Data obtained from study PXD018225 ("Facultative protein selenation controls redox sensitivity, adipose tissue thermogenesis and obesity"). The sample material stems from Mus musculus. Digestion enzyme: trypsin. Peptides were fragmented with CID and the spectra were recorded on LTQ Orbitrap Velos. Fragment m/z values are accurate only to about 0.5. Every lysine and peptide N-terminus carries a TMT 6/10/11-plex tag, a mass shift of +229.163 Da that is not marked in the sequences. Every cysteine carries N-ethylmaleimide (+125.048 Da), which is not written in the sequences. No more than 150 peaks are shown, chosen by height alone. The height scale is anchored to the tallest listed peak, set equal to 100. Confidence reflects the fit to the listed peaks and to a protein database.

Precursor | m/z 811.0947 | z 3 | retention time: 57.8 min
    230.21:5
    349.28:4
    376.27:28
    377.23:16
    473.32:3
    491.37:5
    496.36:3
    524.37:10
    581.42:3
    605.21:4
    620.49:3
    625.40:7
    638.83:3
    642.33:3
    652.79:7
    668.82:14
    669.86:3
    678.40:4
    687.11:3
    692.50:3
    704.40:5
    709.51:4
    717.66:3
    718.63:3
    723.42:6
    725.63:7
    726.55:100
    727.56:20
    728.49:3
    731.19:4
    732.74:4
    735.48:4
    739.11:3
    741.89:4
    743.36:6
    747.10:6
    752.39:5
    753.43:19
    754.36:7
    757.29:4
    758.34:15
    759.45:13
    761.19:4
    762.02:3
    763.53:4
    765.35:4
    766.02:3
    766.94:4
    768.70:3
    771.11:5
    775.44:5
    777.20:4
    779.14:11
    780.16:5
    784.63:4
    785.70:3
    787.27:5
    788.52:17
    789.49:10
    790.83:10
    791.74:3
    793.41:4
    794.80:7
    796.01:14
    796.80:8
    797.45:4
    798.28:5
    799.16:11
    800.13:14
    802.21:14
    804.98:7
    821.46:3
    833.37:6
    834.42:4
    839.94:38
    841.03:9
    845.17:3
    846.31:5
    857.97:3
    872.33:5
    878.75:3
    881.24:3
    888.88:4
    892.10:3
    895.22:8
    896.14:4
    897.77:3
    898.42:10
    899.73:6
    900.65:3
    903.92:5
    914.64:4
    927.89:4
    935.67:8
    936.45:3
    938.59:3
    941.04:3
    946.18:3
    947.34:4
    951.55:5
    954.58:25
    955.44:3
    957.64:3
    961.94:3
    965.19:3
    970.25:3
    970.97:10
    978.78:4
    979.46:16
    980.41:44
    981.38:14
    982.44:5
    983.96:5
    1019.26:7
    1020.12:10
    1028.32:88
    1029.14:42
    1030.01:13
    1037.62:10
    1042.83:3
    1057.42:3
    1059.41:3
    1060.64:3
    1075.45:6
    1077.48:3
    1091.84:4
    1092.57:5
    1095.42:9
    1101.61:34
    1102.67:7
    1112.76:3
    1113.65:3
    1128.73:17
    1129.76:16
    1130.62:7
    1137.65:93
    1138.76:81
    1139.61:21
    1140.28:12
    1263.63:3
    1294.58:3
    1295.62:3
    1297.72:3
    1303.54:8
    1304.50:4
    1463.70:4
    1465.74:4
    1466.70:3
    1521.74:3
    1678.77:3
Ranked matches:
* FFTQPEKDFCNDK	very strong, 99%
Mods: only the fixed ones; Backbone bonds with an ion: 9 of 12; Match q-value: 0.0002; From protein: Sister chromatid cohesion protein PDS5 homolog A (Pds5a, Q6A026); Observed mass: 2430.262 Da; Stretches of unproven order: F1-F2, P5-E6, C10-N11
Matched peaks: b8^2 at 726.55 | y12^2 or b12^2 at 1028.32 | y5 at 980.41 | y9^2 at 839.94 | y1 at 376.27 | y11^2 at 954.58 | b4 at 753.43 | b6 at 979.46 | b9^2 at 800.13 | b7^2 at 668.82 | y5 isotope at 981.38 | b2 at 524.37 | b11^2 at 970.97 | y6 at 1095.42 | b3 at 625.40 | b4 isotope at 754.36 | y4 at 833.37 | y10^2 at 903.92 | y2 at 491.37 | a1 at 349.28 | y9 at 1678.77 | y2-H2O at 473.32